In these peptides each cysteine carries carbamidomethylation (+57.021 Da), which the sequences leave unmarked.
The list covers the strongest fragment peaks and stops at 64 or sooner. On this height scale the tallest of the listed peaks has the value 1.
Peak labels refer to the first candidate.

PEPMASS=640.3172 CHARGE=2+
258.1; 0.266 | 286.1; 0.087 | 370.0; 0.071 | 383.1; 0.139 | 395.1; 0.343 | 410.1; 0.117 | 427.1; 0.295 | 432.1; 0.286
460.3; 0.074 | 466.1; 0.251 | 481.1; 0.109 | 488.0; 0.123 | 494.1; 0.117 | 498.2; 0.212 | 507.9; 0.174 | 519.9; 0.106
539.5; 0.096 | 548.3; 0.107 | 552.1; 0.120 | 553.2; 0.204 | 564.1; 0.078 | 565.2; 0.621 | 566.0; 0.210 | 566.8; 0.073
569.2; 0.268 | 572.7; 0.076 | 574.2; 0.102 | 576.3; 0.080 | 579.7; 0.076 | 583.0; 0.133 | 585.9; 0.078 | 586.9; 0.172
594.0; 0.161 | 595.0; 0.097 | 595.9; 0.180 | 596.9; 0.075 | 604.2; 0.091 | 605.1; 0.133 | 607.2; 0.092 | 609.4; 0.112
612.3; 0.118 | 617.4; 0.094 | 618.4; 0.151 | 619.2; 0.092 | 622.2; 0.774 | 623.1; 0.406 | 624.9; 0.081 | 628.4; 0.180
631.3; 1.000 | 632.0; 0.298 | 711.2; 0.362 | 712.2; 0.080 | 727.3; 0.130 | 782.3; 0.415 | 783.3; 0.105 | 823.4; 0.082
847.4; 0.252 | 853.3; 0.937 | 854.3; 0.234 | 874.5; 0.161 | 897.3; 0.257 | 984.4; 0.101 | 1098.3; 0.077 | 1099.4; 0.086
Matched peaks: 383.1 y3 +SNY | 553.2 y5 +GI | 711.2 y7 +GT | 782.3 y8 +A | 853.3 y9 +A | 427.1 b5 | 498.2 b6 +A | 569.2 b7 +A | 727.3 b9 +GT | 897.3 b11 +GI | 984.4 b12 +S | 410.1 b5-NH3 | 481.1 b6-NH3 | 552.1 b7-NH3 | 631.3 parent-H2O(2+) | 712.2 y7 iso1 | 783.3 y8 iso1 | 854.3 y9 iso1
Ranking:
1. GGVNVAAGTGISNY	high
Error: -0.5 ppm
Share of listed intensity explained: 40%
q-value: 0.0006
From protein: Pyruvate dehydrogenase E1 component (aceE, P0AFG9)
Cleavage: one end was not made by the enzyme
Order taken from the database: G1-V5, G8-T9, G10-I11, N13-Y14

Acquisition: The analysed material came from Escherichia coli. Experimental condition: method: C18 nanoLC, Orbitrap Fusion Lumos, positive mode, DDA CID. The digesting enzyme was trypsin. Fragmentation was carried out by CID. MS2 resolution: low (0.5 m/z tolerance).